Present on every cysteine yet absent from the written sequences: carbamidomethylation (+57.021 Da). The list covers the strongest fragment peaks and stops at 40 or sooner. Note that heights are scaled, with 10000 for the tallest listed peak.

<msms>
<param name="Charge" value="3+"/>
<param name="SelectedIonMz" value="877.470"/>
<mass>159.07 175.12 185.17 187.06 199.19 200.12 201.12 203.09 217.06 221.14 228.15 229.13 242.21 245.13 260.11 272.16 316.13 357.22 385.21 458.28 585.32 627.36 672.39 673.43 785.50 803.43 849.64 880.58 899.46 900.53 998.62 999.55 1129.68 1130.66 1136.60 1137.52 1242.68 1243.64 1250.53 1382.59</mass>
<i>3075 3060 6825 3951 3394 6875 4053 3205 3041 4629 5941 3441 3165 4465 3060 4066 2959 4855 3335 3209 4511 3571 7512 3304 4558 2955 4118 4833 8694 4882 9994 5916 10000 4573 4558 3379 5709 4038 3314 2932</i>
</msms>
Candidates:
1) NLETTQDLSSLSVLMVNISSLISR(+10.01) (prob. 99%)
Chemical formula: C105[13C]6H194N26[15N]4O40S; Intensity explained: 59%; Bonds covered: 13 of 23; From protein: FAST kinase domain-containing protein 1, mitochondrial (FASTKD1, Q53R41); Species: Homo sapiens; Residues the ladder does not order: N1-L2, T5-V13, S20-L21
Interpreted peaks: 185.17 is y(1); 272.16 is y(2); 385.21 is y(3); 585.32 is y(5); 672.39 is y(6); 785.50 is y(7); 899.46 is y(8); 998.62 is y(9); 1129.68 is y(10); 1242.68 is y(11); 228.15 is b(2); 357.22 is b(3); 458.28 is b(4); 200.12 is a(2); 673.43 is y(6) isotope; 900.53 is y(8) isotope; 999.55 is y(9) isotope; 1130.66 is y(10) isotope; 1243.64 is y(11) isotope

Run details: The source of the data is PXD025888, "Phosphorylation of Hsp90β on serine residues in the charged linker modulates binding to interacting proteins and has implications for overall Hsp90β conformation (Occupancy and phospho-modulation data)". Sample origin: Homo sapiens. Instrument | Orbitrap Fusion. Low-resolution MS/MS; allow 0.5 m/z on fragment masses.